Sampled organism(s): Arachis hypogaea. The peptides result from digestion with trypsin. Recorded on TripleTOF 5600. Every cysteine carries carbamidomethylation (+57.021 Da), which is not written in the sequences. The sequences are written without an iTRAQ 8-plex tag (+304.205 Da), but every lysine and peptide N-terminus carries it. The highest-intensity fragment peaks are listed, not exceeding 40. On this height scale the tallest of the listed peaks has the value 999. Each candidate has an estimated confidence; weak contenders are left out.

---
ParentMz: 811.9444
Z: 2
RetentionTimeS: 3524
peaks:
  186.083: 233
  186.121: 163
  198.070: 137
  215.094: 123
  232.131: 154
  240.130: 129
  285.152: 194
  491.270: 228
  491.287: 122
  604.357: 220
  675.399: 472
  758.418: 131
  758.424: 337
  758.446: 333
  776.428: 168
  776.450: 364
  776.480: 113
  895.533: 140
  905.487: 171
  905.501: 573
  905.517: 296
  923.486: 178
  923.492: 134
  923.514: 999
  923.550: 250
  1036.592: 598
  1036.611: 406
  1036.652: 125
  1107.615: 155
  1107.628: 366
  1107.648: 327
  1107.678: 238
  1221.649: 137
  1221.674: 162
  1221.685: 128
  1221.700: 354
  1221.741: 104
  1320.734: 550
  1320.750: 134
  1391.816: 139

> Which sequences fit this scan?
- GELATFLANVANV [0.99]

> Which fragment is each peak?
232.131 y2
491.270 b2
604.357 b3
675.399 b4
776.450 b5
923.514 b6
1036.592 b7
1107.628 b8
1221.674 b9
1320.750 b10
758.424 b5-H2O
905.501 b6-H2O

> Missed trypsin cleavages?
Zero.

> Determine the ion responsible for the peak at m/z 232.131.
The signal at m/z 232.131 is annotated y2: the last 2 residues (NV), charge 1+.

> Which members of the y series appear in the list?
y2.

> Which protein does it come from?
2-oxoglutarate-dependent dioxygenase DAO (Ahy_B02g060464, A0A445AIN4), residues 297 to 309.